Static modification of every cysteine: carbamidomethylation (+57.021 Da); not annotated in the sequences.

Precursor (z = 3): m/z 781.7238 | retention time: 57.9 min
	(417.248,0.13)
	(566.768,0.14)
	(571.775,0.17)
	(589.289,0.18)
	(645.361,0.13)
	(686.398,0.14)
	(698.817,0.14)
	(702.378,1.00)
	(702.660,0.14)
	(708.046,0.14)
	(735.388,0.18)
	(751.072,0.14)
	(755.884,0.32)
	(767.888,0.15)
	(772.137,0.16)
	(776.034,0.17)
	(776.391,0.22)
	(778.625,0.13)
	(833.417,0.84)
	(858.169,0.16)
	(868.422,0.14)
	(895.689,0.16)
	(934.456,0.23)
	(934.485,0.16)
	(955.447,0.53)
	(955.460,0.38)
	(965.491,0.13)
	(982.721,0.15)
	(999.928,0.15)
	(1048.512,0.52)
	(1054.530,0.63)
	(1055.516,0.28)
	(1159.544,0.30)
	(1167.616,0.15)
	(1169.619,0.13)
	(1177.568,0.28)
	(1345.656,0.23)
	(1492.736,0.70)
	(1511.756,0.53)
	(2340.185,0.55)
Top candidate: VHVVFDEEVLQNTMGEVLER [0.90]
PTMs: none; Monoisotopic mass: 2342.1576 Da; Explained intensity: 53%; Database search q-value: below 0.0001; Organism: Chryseobacterium nematophagum; Precursor neutral mass: 2342.150 Da
Annotation: {"417.248": "y3", "645.361": "y5", "702.378": "y6", "755.884": "b13(2+)", "833.417": "y7", "934.456": "y8", "955.447": "b8", "955.460": "b17-NH3(2+)", "1048.512": "y9", "1054.530": "b9", "1159.544": "y10-NH3", "1167.616": "b10", "1492.736": "b13-H2O"}

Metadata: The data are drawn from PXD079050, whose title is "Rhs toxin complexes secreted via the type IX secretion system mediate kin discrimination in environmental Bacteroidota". This sample is of Chryseobacterium nematophagum origin. The digestion used trypsin. Instrument for these spectra: timsTOF HT.